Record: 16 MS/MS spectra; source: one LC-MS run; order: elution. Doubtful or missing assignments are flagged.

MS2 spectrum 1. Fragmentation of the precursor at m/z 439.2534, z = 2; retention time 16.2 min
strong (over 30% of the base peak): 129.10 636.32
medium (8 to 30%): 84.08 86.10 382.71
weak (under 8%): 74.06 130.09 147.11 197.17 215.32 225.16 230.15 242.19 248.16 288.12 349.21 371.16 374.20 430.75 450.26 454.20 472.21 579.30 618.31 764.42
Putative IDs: {"LKGETTTK": "99%"}
Annotated peaks:
74.06: immonium T
84.08: immonium K-NH3
86.10: immonium L/I
129.10: y1-H2O
130.09: y1-NH3
147.11: y1
225.16: b2-NH3
230.15: y2-H2O
242.19: b2
248.16: y2
288.12: int(GET)
349.21: y3
374.20: y7-NH3 2+
382.71: y7 2+
430.75: p-NH3 2+
450.26: y4
579.30: y5
618.31: y6-H2O
636.32: y6
764.42: y7

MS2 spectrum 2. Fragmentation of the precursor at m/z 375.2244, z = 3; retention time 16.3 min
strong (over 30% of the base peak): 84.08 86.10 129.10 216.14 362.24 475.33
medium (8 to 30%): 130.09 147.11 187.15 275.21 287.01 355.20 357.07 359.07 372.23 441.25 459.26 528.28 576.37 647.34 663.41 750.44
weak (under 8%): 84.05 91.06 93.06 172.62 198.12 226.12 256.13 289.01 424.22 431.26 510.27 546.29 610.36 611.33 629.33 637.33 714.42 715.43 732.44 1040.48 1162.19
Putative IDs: {"KGSVSSTISKK picked at isotope +2": "98%"}
Annotated peaks:
84.08: immonium K-NH3
86.10: immonium L/I
129.10: y1-H2O
130.09: y1-NH3
147.11: y1
172.62: y3-H2O 2+
198.12: int(SK-H2O)
216.14: int(SK)
256.13: b3-NH3
275.21: y2
355.20: b4-NH3
362.24: y3
372.23: b4
431.26: a5
441.25: b5-H2O
459.26: b5
475.33: y4
528.28: b6-H2O
546.29: b6
576.37: y5
629.33: b7-H2O
647.34: b7
663.41: y6
750.44: y7

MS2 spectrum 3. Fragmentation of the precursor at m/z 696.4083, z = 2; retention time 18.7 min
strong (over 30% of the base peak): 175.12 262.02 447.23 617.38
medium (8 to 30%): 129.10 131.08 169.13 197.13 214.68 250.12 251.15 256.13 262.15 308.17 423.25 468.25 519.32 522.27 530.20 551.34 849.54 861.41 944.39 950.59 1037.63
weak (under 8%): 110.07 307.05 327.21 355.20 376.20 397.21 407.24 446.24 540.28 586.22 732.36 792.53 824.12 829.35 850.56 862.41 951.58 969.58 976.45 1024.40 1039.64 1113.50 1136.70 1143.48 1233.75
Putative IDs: {"SAPVSTGIKKPHR(+14.02)": "60%"}
Annotated peaks:
110.07: immonium H
131.08: a2
256.13: b3
327.21: a4
355.20: b4
423.25: y3
519.32: y9 2+
551.34: y4
617.38: y11 2+
792.53: y6
849.54: y7
950.59: y8
969.58: b10
1037.63: y9
1136.70: y10
1233.75: y11

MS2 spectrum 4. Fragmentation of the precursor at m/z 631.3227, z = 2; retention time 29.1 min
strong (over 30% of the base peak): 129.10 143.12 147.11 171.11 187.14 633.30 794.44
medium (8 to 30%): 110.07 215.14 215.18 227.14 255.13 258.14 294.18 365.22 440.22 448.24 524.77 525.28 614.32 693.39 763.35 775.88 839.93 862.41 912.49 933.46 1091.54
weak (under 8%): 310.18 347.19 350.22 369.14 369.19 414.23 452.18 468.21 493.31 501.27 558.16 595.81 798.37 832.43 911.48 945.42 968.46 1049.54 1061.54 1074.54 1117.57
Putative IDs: {"AVD(-18.01)AETAEKAFK": "55%", "AVDAE(-18.01)TAEKAFK": "35%"}
Same sequence; the site is what is uncertain.
Annotated peaks for the leading candidate:
129.10: y1-H2O
143.12: a2
147.11: y1
171.11: b2
258.14: int(EK)
294.18: y2
365.22: y3
440.22: b9-H2O 2+
468.21: b5
493.31: y4
595.81: y11 2+
693.39: y6
794.44: y7
968.46: b10
1091.54: y10

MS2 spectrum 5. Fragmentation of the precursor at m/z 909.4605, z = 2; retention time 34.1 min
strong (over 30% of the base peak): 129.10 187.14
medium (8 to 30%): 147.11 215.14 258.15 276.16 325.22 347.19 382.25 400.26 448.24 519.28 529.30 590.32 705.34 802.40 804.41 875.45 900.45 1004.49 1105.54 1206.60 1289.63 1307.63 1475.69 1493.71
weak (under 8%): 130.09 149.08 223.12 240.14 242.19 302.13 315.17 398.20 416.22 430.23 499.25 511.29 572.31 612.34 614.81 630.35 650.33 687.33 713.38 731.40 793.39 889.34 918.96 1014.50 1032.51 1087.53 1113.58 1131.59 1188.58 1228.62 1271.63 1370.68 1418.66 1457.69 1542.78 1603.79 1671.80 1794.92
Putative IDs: {"TLKGETTT(-18.01)EAVDAATAEK": "60%", "TLKGETT(-18.01)TEAVDAATAEK": "20%", "TLKGET(-18.01)TTEAVDAATAEK": "5%"}
Same sequence; the site is what is uncertain.
Annotated peaks for the leading candidate:
129.10: y1-H2O
130.09: y1-NH3
147.11: y1
187.14: a2
215.14: b2
242.19: int(LK)
258.15: y2-H2O
276.16: y2
302.13: int(TAE)
315.17: int(KGE)
325.22: b3-H2O
347.19: y3
382.25: b4-H2O
400.26: b4
416.22: int(KGET)
430.23: y4-H2O
448.24: y4
511.29: b5-H2O
519.28: y5
529.30: b5
572.31: y6-H2O
590.32: y6
612.34: b6-H2O
614.81: b12 2+
630.35: b6
650.33: b13 2+
687.33: y7-H2O
705.34: y7
713.38: b7-H2O
731.40: b7
793.39: y16-H2O 2+
802.40: y16 2+
804.41: y8
875.45: y9
900.45: p-H2O 2+
1004.49: y10
1087.53: y11
1113.58: b11
1188.58: y12
1228.62: b12
1289.63: y13
1370.68: b14
1418.66: y14
1457.69: y15-H2O
1475.69: y15
1542.78: b16
1603.79: y16
1671.80: b17

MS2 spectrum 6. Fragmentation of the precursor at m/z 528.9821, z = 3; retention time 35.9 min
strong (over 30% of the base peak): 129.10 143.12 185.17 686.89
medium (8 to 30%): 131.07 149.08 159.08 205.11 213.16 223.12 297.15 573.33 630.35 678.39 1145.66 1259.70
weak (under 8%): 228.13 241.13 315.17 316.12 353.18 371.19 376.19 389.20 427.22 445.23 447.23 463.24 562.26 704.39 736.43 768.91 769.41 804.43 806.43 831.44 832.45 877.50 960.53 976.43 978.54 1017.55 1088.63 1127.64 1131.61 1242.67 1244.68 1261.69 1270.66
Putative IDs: {"LVINGKT(-18.01)LKGETTTK": "55%", "LVINGKTLKGETTT(-18.01)K": "5%", "LVINGKTLKGE(-18.01)TTTK": "5%", "LVINGKTLKGET(-18.01)TTK": "5%"}
Same sequence; the site is what is uncertain.
Annotated peaks for the leading candidate:
129.10: y1-H2O
185.17: a2
213.16: b2
228.13: int(IN)
297.15: int(KGE-H2O)
315.17: int(KGE)
573.33: y11 2+
630.35: y12 2+
678.39: y13-NH3 2+
686.89: y13 2+
736.43: y14 2+
877.50: y8
960.53: y9
1088.63: y10
1127.64: y11-H2O
1145.66: y11
1242.67: y12-NH3
1259.70: y12

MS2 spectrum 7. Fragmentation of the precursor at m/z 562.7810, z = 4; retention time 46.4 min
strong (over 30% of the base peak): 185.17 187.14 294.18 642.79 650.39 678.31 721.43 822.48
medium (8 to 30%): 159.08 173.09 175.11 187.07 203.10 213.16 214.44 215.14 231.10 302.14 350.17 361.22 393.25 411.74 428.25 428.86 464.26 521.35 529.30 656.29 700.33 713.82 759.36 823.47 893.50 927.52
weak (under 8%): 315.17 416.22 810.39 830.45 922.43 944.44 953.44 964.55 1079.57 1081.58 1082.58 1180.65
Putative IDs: {"TLKGETTTEAVDAATAEKVFK, carrying a calcium ion in place of two protons (+37.947 Da) at an undetermined site": "90%"}
Annotated peaks:
159.08: int(GE-CO)
173.09: int(AT)
175.11: int(TT-CO)
187.07: int(GE)
187.14: a2
203.10: int(TT)
215.14: b2
231.10: int(ET)
294.18: y2
302.14: int(TAE)
315.17: int(KGE)
361.22: y6 2+
393.25: y3
411.74: y7 2+
416.22: int(KGET)
428.25: int(LKGE)
521.35: y4
529.30: b5
642.79: b12 2+
650.39: y5
678.31: b13 2+
700.33: y13-NH3 2+
713.82: b14 2+
721.43: y6
759.36: y14 2+
822.48: y7
893.50: y8
944.44: y18-H2O 2+
953.44: y18 2+
964.55: y9
1079.57: y10

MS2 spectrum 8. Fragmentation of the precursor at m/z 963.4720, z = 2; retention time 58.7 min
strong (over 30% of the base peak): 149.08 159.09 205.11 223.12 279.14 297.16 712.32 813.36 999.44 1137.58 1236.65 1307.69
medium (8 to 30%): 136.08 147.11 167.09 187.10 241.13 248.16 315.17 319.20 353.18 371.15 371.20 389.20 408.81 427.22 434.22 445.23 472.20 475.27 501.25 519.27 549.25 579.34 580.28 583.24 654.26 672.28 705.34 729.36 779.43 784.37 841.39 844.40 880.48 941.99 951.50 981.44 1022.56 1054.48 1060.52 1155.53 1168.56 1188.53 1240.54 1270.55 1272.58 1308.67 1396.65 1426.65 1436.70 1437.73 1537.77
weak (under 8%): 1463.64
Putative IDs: {"GETTTEAVDAATAEK(+58.01)VFK": "70%"}
Annotated peaks:
147.11: y1
371.15: b4-H2O
472.20: b5-H2O
579.34: y4
672.28: b7-H2O
779.43: y6
880.48: y7
951.50: y8
1022.56: y9
1137.58: y10
1236.65: y11
1307.69: y12
1436.70: y13
1537.77: y14

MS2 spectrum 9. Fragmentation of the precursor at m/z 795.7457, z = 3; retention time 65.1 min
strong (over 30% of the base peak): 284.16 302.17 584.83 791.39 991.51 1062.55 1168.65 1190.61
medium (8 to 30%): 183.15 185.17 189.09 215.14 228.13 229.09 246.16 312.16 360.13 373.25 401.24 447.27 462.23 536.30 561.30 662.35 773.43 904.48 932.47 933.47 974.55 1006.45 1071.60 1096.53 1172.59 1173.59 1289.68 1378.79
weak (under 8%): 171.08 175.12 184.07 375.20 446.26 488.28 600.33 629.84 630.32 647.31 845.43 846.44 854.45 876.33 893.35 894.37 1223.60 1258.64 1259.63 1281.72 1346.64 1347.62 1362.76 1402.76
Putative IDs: {"NNMYQQNIPLPPPINNFNKK picked at isotope +1": "90%"}
Annotated peaks:
229.09: b2
360.13: b3
536.30: y9 2+
584.83: y10 2+
876.33: b7-NH3
974.55: y8
1006.45: b8
1071.60: y9
1168.65: y10
1378.79: y12

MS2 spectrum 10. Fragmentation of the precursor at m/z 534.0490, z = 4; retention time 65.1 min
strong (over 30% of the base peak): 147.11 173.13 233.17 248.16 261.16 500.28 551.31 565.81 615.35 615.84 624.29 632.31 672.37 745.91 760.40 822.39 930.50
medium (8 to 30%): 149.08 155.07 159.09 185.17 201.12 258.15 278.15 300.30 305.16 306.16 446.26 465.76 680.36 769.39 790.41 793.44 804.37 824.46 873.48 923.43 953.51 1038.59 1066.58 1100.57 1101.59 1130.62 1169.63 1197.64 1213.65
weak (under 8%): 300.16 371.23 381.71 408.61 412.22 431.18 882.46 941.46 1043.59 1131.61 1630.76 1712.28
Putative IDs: {"TKEAVNFLVSLGLKDEVNR picked at isotope +1": "90%"}
Annotated peaks:
258.15: int(SLG)
300.16: int(EAV)
371.23: int(SLGL)
412.22: b4-H2O
465.76: y8 2+
565.81: y10 2+
615.35: y11 2+
632.31: y5
760.40: y6
790.41: b7
793.44: y14-H2O 2+
873.48: y7
930.50: y8
1043.59: y9
1130.62: y10

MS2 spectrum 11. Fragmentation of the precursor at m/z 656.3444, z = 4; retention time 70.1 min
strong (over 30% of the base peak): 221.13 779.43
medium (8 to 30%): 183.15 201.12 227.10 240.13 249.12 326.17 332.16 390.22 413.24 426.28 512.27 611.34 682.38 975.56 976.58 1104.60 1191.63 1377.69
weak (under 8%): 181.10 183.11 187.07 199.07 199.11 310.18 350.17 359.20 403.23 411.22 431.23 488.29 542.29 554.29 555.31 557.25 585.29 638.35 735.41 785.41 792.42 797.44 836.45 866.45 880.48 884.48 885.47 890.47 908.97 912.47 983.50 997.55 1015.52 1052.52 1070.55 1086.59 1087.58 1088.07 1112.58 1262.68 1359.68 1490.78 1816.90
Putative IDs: {"TFTVTEKPEVIDASE(-18.01)LTPAVTTYK": "45%", "TFTVTEKPEVIDASELT(-18.01)PAVTTYK": "25%", "TFTVTEKPEVIDAS(-18.01)ELTPAVTTYK": "10%"}
Same sequence; the site is what is uncertain.
Annotated peaks for the leading candidate:
181.10: int(TP-H2O)
183.11: int(TV-H2O)
187.07: int(DA)
199.07: int(SE(-18.01))
199.11: int(TP)
201.12: int(TV)
221.13: a2
227.10: int(PE)
249.12: b2
310.18: y2
326.17: int(PEV)
332.16: b3-H2O
350.17: b3
359.20: int(TEK)
390.22: y7 2+
411.22: y3
431.23: b4-H2O
512.27: y4
554.29: int(PEVID)
611.34: y5
682.38: y6
779.43: y7
880.48: y8
975.56: y9-H2O
1015.52: b9-H2O
1086.59: y10-H2O
1087.58: y20 2+
1104.60: y10
1191.63: y11
1262.68: y12
1359.68: y13-H2O
1377.69: y13
1490.78: y14

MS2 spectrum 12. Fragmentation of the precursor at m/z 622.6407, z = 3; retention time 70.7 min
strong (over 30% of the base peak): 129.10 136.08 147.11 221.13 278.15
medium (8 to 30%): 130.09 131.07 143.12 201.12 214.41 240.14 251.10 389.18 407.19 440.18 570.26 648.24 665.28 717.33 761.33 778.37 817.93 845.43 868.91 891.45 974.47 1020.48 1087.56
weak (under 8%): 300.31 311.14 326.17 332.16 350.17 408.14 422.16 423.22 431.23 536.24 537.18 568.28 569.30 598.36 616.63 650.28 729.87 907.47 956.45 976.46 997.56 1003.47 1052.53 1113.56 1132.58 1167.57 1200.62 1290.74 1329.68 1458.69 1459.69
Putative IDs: {"KDYEELLEKFYEMK picked at isotope +1": "99%"}
Annotated peaks:
129.10: y1-H2O
130.09: y1-NH3
136.08: immonium Y
147.11: y1
278.15: y2
311.14: int(FY)
389.18: b3-H2O
407.19: b3
408.14: int(DYE)
422.16: int(YEE)
423.22: y6 2+
440.18: int(FYE)
536.24: b4
537.18: int(DYEE)
568.28: int(EKFY)
570.26: y4
616.63: p-NH3 3+
665.28: b5
717.33: y5
729.87: b11 2+
761.33: b6-NH3
778.37: b6
845.43: y6
868.91: y13 2+
891.45: b7
956.45: y7-H2O
974.47: y7
1003.47: b8-NH3
1020.48: b8
1087.56: y8
1329.68: y10

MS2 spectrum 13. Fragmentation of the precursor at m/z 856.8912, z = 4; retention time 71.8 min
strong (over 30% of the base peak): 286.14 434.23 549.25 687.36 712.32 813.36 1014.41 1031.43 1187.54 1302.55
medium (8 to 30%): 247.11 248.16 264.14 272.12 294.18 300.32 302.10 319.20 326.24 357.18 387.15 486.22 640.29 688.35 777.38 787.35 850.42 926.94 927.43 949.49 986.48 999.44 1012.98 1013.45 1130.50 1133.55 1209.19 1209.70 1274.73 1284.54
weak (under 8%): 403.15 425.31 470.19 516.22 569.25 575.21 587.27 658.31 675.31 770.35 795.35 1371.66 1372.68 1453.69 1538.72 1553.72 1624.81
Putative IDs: {"AVDAETAEKAFKQYANDNGVDGVW(+31.99)TYDDATK": "90%"}
Annotated peaks:
248.16: y2
272.12: int(GVD)
286.14: b3
302.10: int(DDA)
319.20: y3
357.18: b4
403.15: int(DDAT)
434.23: y4
486.22: b5
516.22: y8 2+
549.25: y5
587.27: b6
640.29: b7-H2O
658.31: b7
675.31: b19 3+
712.32: y6
787.35: b8
795.35: y7-H2O
813.36: y7
926.94: b17 2+
986.48: b10
1014.41: y8-NH3
1031.43: y8
1130.50: y9
1133.55: b11
1187.54: y10
1284.54: y11-H2O
1302.55: y11
1372.68: b13-NH3

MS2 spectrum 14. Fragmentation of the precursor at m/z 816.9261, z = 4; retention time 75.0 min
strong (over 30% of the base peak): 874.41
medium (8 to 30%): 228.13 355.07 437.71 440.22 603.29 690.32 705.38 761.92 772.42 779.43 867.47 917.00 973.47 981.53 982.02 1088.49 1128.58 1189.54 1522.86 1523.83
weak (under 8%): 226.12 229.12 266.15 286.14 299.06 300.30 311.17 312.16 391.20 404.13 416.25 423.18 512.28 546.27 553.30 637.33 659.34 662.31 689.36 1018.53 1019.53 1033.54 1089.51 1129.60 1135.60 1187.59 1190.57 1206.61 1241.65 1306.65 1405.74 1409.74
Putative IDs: {"TLDKVNALQHFAALPNVELTDVPSSGPMGNK picked at isotope +1": "90%"}
Annotated peaks:
229.12: int(LD)
311.17: int(PNV)
312.16: b3-H2O
437.71: y9 2+
440.22: int(PNVE)
546.27: y5
553.30: int(PNVEL)
603.29: y6
690.32: y7
705.38: b13 2+
761.92: b14 2+
867.47: b16 2+
874.41: y9
917.00: b17 2+
973.47: y10
981.53: b18 2+
1088.49: y11
1189.54: y12
1409.74: b13
1522.86: b14

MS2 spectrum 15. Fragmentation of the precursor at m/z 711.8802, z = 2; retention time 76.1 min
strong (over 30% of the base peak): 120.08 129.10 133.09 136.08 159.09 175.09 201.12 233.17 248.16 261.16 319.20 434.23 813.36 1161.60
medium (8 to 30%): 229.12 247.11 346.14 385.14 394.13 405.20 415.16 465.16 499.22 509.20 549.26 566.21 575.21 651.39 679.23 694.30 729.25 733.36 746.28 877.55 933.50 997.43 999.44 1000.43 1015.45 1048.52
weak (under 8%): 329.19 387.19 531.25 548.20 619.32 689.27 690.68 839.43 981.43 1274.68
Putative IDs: {"FLLDSLNTIEEK picked at isotope +1": "99%"}
Annotated peaks:
120.08: immonium F
129.10: y1-H2O
233.17: a2
261.16: b2
329.19: int(LNT)
387.19: y3-H2O
405.20: y3
619.32: y5
733.36: y6
933.50: y8
1048.52: y9
1161.60: y10
1274.68: y11

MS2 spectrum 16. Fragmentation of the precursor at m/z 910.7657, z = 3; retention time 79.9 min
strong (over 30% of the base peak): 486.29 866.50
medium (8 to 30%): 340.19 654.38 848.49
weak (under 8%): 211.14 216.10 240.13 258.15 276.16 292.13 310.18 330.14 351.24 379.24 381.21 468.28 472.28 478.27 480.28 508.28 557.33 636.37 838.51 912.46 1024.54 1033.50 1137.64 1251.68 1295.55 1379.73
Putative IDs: {"YQIEMPEFDKVVESYHFDPEVK picked at isotope +1": "40%", "KEEDYVSTIFEKYDNIAM(+15.99)VYEK": "10%"}
More than one peptide fits the precursor and some of the fragments.
Annotated peaks for the leading candidate:
292.13: b2
472.28: y4

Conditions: Material from Plasmodium falciparum 3D7 was analysed. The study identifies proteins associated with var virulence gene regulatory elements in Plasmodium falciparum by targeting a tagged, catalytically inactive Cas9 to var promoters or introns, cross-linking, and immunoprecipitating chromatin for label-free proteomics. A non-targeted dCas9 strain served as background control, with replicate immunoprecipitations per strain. Formaldehyde cross-linked ring-stage parasites, nuclear chromatin sonicated, anti-HA immunoprecipitation of dCas9-3HA, on-bead trypsin/LysC digestion, C18 StageTip desalting; nanoLC-MS/MS data-dependent label-free on Q Exactive HF-X. Sample conditions: strain: 3D7. The digest was prepared with trypsin. Setup: Q Exactive HF-X, HCD.